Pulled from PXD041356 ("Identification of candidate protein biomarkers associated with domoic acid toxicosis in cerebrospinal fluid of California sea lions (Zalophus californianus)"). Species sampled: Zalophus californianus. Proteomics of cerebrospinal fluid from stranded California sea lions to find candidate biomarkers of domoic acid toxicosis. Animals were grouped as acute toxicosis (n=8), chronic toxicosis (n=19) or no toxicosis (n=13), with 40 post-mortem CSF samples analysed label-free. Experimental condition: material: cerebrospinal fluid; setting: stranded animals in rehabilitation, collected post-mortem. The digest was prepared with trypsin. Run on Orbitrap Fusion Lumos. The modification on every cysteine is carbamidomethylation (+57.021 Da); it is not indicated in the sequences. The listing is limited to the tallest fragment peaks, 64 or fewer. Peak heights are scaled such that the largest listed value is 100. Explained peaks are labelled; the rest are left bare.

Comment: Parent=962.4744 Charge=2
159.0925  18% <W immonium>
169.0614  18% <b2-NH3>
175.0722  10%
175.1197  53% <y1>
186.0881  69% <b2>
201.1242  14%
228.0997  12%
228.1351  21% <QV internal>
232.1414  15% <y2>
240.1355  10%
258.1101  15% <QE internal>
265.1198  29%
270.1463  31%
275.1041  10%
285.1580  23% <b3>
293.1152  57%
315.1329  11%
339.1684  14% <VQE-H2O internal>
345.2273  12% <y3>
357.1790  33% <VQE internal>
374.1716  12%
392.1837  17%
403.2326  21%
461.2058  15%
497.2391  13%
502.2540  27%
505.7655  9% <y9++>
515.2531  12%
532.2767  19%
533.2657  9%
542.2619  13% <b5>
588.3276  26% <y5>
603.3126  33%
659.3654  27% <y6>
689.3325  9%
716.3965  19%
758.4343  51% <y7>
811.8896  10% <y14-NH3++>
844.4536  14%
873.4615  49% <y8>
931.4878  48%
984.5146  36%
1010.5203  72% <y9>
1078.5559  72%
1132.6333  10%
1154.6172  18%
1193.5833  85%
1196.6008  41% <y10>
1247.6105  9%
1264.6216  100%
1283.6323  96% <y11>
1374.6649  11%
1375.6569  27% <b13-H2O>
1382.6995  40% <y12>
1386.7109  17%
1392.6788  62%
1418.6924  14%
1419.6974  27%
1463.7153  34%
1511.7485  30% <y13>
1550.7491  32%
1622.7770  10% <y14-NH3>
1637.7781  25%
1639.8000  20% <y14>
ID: GQVQEVSWHDVAGWLGR
How sure: probable
Mods: none
Formula: C86H126N26O25
Precursor error: -2.3 ppm
Share of listed intensity explained: 45%
Cleavages seen: 14 of 16
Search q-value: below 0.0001
From protein: ATP-dependent 6-phosphofructokinase (PFKL, A0A6J2CE48)
Taxon: Zalophus californianus
Neutral mass: 1922.934 Da